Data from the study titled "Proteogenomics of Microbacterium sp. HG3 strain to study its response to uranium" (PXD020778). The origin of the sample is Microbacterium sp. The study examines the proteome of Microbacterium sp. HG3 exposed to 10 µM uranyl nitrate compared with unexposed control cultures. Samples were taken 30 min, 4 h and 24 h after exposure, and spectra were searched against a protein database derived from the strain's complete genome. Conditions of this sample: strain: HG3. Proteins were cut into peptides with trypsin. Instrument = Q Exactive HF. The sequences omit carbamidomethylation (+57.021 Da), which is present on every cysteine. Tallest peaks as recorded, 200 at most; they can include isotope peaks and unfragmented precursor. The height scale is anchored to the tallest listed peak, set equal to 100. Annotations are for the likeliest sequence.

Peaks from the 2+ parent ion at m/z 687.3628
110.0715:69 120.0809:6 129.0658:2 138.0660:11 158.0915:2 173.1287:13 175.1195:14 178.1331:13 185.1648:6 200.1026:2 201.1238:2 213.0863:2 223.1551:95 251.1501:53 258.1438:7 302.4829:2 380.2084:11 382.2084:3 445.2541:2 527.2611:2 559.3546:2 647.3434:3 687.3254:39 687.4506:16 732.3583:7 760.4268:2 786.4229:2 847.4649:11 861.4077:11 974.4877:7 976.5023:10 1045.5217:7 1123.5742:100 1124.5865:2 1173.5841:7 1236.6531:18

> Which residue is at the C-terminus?
Arginine [R].

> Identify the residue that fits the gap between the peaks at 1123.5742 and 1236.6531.
Peak-to-peak difference 113.0789; matches leucine or isoleucine (L/I), residue mass 113.0841.

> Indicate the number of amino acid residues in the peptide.
A total of 12 residues.

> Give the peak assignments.
175.1195	y1
647.3434	y6
760.4268	y7
847.4649	y8
976.5023	y9
1123.5742	y10
1236.6531	y11
251.1501	b2
527.2611	b4
158.0915	y1-NH3
380.2084	b3-H2O
223.1551	a2
110.0715	immonium H
120.0809	immonium F
1124.5865	y10+i

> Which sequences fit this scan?
HIFESINGSLTR
Confidence: 99%
Likely interfering peptide: SIGAALETADAQAR/2 at m/z 687.36, with b2 201.1238, b3 258.1438, y4 445.2541, y7 732.3583, y8 861.4077, y9 974.4877, y10 1045.5217, y12 1173.5841